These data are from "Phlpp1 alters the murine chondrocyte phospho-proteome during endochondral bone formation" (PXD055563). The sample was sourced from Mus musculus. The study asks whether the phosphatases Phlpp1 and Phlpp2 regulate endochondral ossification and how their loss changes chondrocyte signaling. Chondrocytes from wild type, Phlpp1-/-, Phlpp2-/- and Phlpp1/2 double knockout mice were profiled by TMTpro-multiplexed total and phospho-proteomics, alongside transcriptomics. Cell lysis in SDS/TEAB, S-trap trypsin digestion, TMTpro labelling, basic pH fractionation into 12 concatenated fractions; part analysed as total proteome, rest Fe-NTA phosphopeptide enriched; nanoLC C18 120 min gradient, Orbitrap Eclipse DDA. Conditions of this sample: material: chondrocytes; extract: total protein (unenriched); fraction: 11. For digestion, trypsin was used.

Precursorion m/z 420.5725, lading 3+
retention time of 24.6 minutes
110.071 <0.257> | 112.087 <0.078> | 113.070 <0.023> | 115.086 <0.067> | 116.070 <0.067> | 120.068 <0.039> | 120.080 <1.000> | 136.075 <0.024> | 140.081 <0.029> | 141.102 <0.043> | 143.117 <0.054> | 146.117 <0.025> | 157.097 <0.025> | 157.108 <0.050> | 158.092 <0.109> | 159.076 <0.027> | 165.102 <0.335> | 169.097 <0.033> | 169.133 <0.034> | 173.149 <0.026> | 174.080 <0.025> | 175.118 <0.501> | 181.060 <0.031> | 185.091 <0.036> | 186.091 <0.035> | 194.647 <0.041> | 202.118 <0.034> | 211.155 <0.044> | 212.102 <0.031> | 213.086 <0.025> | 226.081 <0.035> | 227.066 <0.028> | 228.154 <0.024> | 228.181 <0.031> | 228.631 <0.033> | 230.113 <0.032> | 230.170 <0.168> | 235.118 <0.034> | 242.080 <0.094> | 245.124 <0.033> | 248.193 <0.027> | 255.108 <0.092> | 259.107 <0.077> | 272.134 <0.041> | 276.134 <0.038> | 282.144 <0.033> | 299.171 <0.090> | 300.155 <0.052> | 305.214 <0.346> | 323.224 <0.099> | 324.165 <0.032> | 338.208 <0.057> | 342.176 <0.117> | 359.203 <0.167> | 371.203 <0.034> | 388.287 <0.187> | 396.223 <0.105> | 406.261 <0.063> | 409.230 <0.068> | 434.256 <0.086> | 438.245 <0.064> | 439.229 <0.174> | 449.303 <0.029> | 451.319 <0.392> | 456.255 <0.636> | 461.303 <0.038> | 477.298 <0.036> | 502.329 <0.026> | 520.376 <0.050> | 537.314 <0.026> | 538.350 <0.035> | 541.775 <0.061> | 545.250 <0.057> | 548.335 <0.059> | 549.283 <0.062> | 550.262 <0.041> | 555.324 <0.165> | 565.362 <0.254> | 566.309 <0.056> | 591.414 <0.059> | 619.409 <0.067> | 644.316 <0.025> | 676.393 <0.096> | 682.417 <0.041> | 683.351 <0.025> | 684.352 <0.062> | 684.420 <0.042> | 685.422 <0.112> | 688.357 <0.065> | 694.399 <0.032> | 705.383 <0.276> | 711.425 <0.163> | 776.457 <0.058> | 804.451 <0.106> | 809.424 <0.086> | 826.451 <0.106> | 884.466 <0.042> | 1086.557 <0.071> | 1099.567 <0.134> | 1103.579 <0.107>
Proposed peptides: {"(tmtpro)-Q(deam)DRVPPSR": 0.99}
PTMs: a TMTpro tag on the N-terminus and deamidation on Q1 | Chemical formula: C47[13C]7H91N15[15N]2O17 | Calculated monoisotopic mass: 1258.6954 Da | Precursor mass error: +0.2 ppm | Share of listed intensity explained: 39% | Backbone bonds with an ion: 6 of 7 | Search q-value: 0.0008 | From protein: Fibronectin (Fn1, P11276) | Residues: 1493-1500 | Organism: Mus musculus | Measured neutral mass: 1258.696 Da
Interpreted peaks:
y1	175.118
y3	359.203
y4	456.255
y4^2	228.631
y5	555.324
y6	711.425
y7	826.451
b1	434.256
b2	549.283
b3	705.383
b4	804.451
y1-H2O	157.108
y1-NH3	158.092
y2-NH3	245.124
y3-NH3	342.176
y4-H2O	438.245
y4-NH3	439.229
y5-H2O	537.314
y6-NH3	694.399
y7-NH3	809.424
b3-NH3	688.357
a1	406.261
a4	776.457
internal PPS	282.144
internal DRV	371.203
R-NH3 immonium	112.087
intact tag	305.214